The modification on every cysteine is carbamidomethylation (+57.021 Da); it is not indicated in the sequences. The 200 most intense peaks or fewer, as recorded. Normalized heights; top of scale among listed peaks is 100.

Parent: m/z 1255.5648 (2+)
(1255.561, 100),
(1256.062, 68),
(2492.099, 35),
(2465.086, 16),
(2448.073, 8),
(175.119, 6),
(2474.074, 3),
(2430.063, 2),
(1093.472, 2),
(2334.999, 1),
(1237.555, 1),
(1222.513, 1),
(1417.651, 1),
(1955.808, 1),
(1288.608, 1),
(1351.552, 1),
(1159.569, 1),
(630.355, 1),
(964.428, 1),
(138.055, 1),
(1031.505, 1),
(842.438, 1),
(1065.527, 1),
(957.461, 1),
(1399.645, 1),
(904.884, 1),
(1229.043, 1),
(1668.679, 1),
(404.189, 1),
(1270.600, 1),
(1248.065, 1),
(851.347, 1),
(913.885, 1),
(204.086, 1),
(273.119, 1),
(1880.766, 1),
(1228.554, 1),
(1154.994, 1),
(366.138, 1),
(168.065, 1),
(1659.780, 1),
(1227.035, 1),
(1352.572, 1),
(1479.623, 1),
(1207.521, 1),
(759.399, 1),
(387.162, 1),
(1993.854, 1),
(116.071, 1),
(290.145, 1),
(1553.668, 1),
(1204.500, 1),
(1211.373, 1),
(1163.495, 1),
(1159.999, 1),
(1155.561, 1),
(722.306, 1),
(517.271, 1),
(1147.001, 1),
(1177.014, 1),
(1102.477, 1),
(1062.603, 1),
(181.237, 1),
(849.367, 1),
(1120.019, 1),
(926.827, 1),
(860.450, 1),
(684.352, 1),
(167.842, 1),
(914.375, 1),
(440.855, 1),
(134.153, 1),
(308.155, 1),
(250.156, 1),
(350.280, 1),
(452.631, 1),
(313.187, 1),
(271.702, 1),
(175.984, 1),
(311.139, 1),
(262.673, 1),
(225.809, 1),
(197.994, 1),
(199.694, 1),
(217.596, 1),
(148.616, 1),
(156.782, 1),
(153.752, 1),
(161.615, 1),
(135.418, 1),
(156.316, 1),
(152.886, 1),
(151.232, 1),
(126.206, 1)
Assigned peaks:
175.119 y1 +R
290.145 y2 +D
404.189 y3 +N
517.271 y4 +I
630.355 y5 +L
759.399 y6 +E
860.450 y7 +T
1031.505 y9 +GN
1159.569 y10 +Q
1288.608 y11 +E
1417.651 y12 +E
1659.780 y14 +LE
1955.808 y16 +E[+37.9469]E
1163.495 y19^2 +QLE
313.187 b3 +IAQ
722.306 b6 +LEE[+37.9469]
851.347 b7 +E
964.428 b8 +L
1093.472 b9 +E
1222.513 b10 +E
1351.552 b11 +E
1479.623 b12 +Q
1880.766 b16
1993.854 b17 +L
273.119 y2-17
387.162 y3-17
842.438 y7-18
957.461 y8-17
1270.600 y11-18
1399.645 y12-18
1154.994 y19-17^2
1204.500 b10-18
1255.561 precursor^2
1256.062 precursor^2 M+1
Ranked matches:
  IAQLEEELEEEQGNTELINDR, carrying a calcium ion in place of two protons (+37.947 Da) at an undetermined site: uncertain, 40%
Measured neutral mass: 2509.115 Da

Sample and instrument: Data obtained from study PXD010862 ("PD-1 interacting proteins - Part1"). Species: Mus musculus. Experimental condition: material: CD4+ effector T cells; extract: Strep-Tactin affinity purification of PD-1 complexes. Proteins were subjected to digestion with trypsin. Run on Orbitrap Fusion Lumos. Charge deconvolution was applied to those fragments whose charge was readable.